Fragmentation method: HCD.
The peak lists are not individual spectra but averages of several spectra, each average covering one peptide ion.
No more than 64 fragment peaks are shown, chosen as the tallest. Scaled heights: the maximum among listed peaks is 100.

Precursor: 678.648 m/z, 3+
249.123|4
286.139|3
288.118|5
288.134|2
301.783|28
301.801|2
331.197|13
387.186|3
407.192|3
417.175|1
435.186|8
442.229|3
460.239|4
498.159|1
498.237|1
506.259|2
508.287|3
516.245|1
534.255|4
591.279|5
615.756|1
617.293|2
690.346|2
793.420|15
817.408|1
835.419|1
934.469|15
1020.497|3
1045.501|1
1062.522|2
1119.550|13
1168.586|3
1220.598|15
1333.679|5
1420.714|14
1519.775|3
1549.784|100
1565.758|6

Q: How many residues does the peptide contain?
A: 18 residues in total.

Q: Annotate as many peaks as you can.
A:
y(8)	934.47
y(11)	1220.60
y(3)	331.20
y(10)	1119.55
b(4)	435.19
y(12)	1333.68
y(5)	591.28
TGE internal	288.12
b(2)	249.12
b(5)	534.26
y(4)	460.24
y(4)-H2O	442.23
GEV internal	286.14
a(4)	407.19
TGEV internal	387.19
y(9)	1062.52
a(5)	506.26
b(3)-H2O	288.13
y(6)	690.35
y(9)-NH3	1045.50
b(5)-H2O	516.25
b(4)-H2O	417.18
b(8)-H3PO4	817.41

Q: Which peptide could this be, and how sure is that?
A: FTGEVS[+79.9663]LTGQPFVMEPSK
Confidence: 0.95

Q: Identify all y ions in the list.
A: y3, y4, y5, y6, y8, y9, y10, y11 and y12.

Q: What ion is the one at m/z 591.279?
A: m/z 591.279: y(5), the last 5 residues (MEPSK), charge 1+.

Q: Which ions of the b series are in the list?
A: b2, b4 and b5.